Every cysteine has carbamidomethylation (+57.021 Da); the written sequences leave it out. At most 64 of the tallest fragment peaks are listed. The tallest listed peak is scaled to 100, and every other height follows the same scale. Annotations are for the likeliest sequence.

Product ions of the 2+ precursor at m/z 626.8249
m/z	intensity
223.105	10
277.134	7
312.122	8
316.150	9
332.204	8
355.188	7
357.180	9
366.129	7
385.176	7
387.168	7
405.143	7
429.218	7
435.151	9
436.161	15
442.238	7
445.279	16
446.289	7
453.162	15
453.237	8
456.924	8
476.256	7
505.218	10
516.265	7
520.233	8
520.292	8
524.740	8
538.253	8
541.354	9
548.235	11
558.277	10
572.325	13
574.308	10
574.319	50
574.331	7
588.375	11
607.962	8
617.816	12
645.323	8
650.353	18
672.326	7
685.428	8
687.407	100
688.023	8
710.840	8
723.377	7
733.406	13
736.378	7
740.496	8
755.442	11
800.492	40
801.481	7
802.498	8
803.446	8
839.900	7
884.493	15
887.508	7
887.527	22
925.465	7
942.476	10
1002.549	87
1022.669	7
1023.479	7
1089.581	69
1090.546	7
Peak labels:
445.279	y4
574.319	y5 +E
687.407	y6 +L
800.492	y7 +I
887.527	y8 +S
1002.549	y9 +D
1089.581	y10 +S
366.129	b3 +YSD
453.162	b4 +S
435.151	b4-H2O
548.235	b5-H2O
223.105	a2
617.816	precursor-H2O++
316.150	int(DSI)
Suggested sequence: YSDSILELQGK
Confidence in the match: 99%
Modifications: none
Calculated mass: 1251.6347 Da
Precursor error: +0.5 ppm
Species: Candidatus Lokiarchaeum
Order taken from the database: L8-K11

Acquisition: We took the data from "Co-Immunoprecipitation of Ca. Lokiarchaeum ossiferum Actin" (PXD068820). This sample is of Candidatus Lokiarchaeum ossiferum origin. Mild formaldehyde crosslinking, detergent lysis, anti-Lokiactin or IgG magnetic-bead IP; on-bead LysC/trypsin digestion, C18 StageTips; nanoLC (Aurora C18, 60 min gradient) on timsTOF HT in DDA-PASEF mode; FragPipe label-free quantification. Sample conditions: material: formaldehyde-crosslinked cell lysate; treatment: IgG beads (control); extract: immunoprecipitation, on-bead digest. Proteolytic enzyme: trypsin. Run on timsTOF HT.